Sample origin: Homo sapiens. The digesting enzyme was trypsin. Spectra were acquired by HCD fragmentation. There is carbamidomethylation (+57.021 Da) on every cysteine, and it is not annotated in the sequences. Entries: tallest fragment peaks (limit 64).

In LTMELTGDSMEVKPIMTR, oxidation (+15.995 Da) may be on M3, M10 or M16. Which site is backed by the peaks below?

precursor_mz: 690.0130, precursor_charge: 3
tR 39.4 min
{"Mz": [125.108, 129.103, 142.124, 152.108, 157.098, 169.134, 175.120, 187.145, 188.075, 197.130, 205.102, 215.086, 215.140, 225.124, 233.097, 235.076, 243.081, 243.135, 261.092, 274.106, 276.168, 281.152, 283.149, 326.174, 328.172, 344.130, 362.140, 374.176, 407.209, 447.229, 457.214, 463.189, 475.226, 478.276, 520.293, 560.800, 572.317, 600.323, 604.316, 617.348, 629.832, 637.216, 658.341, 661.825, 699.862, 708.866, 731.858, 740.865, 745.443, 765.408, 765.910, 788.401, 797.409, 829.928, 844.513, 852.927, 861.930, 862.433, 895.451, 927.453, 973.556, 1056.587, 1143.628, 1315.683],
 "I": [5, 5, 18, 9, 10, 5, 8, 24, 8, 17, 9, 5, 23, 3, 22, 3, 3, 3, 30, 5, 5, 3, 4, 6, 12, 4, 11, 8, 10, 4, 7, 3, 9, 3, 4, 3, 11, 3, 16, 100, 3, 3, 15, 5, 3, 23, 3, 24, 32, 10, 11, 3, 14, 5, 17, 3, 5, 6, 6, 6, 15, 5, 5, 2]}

A fit to y5 at 617.348, y6 at 745.443 and y7 at 844.513 is obtained with M10 and not with M16. Compatible with y10++ at 604.316, y13++ at 740.865 and y14++ at 797.409: M10. Not compatible: M3. site: M10 | peptide: LTMELTGDSM[Oxidation]EVKPIMTR.

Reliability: 0.99
Peak annotations: y5 = 617.348 | y6 = 745.443 | int(ME) = 261.092 | y13++ = 740.865 | a2 = 187.145 | b2 = 215.140 | y13-CH4SO++ = 708.866 | int(TM) = 233.097 | y7 = 844.513 | b2-H2O = 197.130 | y10++ = 604.316 | y8 = 973.556 | y14++ = 797.409 | b3-H2O = 328.172 | y14-CH4SO++ isotope = 765.910 | y10-CH4SO++ = 572.317 | int(TME) = 362.140 | y3 = 407.209 | y14-CH4SO++ = 765.408 | b4 = 475.226 | int(TM-CO) = 205.102 | y1 = 175.120 | int(MEL) = 374.176 | b4-H2O = 457.214 | y16-CH4SO++ = 895.451 | y16++ = 927.453 | y15++ isotope = 862.433 | int(TM-H2O) = 215.086 | int(TGD) = 274.106 | y15-CH4SO++ = 829.928 | y2 = 276.168 | y15++ = 861.930 | y9-CH4SO = 1056.587 | y10-CH4SO = 1143.628 | y11++ = 661.825 | int(TME-H2O) = 344.130 | a4 = 447.229 | y4 = 520.293 | y15-H2O++ = 852.927 | y5-NH3 = 600.323 | int(EL-H2O) = 225.124 | y14-H2O++ = 788.401 | y8-H2O++ = 478.276 | y9++ = 560.800 | y11-CH4SO++ = 629.832 | int(ME-H2O) = 243.081 | int(SM[Oxidation]EV) = 463.189 | int(EL) = 243.135 | int(SM[Oxidation]) = 235.076 | y13-H2O++ = 731.858 | y12-CH4SO = 1315.683